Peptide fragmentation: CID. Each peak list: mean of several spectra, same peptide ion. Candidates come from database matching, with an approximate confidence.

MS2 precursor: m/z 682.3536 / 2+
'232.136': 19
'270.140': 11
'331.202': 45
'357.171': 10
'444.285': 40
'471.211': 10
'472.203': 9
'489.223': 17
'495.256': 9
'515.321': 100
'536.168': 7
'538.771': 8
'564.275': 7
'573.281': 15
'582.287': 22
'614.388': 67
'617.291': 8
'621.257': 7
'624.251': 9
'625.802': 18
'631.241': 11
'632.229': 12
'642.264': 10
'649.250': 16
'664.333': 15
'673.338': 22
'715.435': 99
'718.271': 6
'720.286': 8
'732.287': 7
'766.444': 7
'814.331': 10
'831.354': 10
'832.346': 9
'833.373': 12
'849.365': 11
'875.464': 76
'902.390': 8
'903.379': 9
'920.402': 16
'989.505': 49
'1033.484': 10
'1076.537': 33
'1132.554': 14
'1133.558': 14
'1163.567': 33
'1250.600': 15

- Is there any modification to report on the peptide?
  Yes, the peptide has carbamidomethylation on C6.

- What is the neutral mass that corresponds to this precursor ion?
  The value is 1362.693 Da, the product of (m/z − 1.00728) and 2.

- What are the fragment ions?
  515.321 y5+
715.435 y7+
875.464 y8+
614.388 y6+
989.505 y9+
331.202 y3+
444.285 y4+
1076.537 y10+
1163.567 y11+
582.287 y11++
673.338 parent-H2O++
232.136 y2+
625.802 y12++
489.223 b5+
649.250 b6+
920.402 b9+
1250.600 y12+
573.281 y11-H2O++
1133.558 b11+ isotope
1132.554 b11+
632.229 b6-NH3+
270.140 b3-H2O+
631.241 b6-H2O+
849.365 b8+
831.354 b8-H2O+
1033.484 b10+
357.171 b4-H2O+
471.211 b5-H2O+
832.346 b8-H2O+ isotope
903.379 b9-NH3+
495.256 y9++
617.291 y12-NH3++
902.390 b9-H2O+
538.771 y10++
732.287 b7-H2O+
621.257 a6+

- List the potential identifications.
  LSSSNC(+57.02)TVAIVGR (confident)

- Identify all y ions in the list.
  y2, y3, y4, y5, y6, y7, y8, y9, y10, y11 and y12.